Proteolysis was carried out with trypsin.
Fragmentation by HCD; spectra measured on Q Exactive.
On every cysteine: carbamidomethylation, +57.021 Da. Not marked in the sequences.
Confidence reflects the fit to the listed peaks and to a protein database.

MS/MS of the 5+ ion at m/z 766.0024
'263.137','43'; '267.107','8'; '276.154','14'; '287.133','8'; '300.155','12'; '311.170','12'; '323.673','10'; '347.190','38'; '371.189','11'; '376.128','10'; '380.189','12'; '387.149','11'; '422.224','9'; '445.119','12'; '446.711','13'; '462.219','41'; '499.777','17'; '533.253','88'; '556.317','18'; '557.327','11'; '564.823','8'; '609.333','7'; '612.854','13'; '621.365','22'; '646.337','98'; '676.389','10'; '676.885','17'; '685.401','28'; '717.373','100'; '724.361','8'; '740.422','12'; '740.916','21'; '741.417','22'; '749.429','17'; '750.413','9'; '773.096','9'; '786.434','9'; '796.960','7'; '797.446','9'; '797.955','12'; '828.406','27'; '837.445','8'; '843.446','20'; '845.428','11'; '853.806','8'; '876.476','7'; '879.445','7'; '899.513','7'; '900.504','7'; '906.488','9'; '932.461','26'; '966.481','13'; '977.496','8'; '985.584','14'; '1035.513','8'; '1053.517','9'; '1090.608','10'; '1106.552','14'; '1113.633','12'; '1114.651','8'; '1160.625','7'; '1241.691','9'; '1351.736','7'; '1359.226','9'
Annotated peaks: 276.15 is y2 | 347.19 is y3 | 462.22 is y4 | 533.25 is y5 | 646.34 is y6 | 323.67 is y6++ | 717.37 is y7 | 845.43 is y8 | 932.46 is y9 | 1053.52 is y29+++ | 564.82 is b10++ | 621.37 is b11++ | 685.40 is b12++ | 749.43 is b13++ | 828.41 is y8-NH3 | 499.78 is b9-NH3++ | 556.32 is b10-NH3++ | 612.85 is b11-NH3++ | 676.39 is b12-H2O++ | 676.89 is b12-NH3++ | 740.42 is b13-H2O++ | 740.92 is b13-NH3++ | 796.96 is b14-H2O++ | 797.45 is b14-NH3++ | 1090.61 is b20-NH3++ | 1359.23 is b25-NH3++ | 267.11 is int(EH) | 287.13 is int(SQA) | 300.16 is int(LAD) | 311.17 is int(PVN) | 371.19 is int(ALAD) | 376.13 is int(CSQ) | 380.19 is int(LEH) | 387.15 is int(ADAE) | 741.42 is b13-NH3++ isotope | 797.96 is b14-NH3++ isotope
Peptide call: QKPVNTPLHLLQQLSGSLLEHLESACSQALADAEK
Match confidence: fairly confident
Mods: only the fixed ones; Molecular formula: C165H273N47O55S; Theoretical neutral mass: 3824.9731 Da; Matched intensity: 72%; Bond coverage: 13 of 34; Observed mass: 3824.976 Da; Stretches of unproven order: Q1-T6, P7-L10, L14-C26, E34-K35